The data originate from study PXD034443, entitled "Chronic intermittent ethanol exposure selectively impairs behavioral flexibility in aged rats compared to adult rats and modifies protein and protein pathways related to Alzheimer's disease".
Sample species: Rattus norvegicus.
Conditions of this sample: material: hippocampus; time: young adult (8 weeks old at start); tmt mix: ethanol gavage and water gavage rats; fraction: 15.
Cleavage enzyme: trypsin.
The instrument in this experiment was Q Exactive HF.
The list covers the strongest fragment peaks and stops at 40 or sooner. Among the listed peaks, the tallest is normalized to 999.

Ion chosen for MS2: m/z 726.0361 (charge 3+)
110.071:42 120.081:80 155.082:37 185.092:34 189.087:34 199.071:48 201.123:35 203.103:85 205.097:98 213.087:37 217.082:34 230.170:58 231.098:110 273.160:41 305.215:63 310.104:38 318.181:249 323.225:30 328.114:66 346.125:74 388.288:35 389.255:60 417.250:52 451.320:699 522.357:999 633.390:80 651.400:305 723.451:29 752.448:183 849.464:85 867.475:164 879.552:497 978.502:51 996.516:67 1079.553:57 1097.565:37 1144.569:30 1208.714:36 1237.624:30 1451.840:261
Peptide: FGIVTSSAGTGTTEDTEAK[TMTpro] (almost certain, 99%)
PTMs: a TMTpro tag on K19 | Molecular formula: C86[13C]7H151N21[15N]2O36 | Calculated mass: 2175.0868 Da | Error: -0.1 ppm | Source protein: SAP domain-containing ribonucleoprotein (Sarnp, Q498U4) | Position in protein: 181-199 | Protein's organism: Rattus norvegicus
Assignments:
120.081  immonium F
185.092  int(TT-H2O)
189.087  int(TS)
199.071  int(DT-H2O)
201.123  int(VT)
203.103  int(TT)
205.097  b2
213.087  int(TE-H2O)
217.082  int(DT)
231.098  int(TE)
305.215  intact tag
318.181  b3
328.114  int(TED-H2O)
346.125  int(TED)
389.255  a4
417.250  b4
451.320  y1
522.357  y2
633.390  y3-H2O
651.400  y3
752.448  y4
849.464  y5-H2O
867.475  y5
996.516  y6
1097.565  y7
1237.624  y9-H2O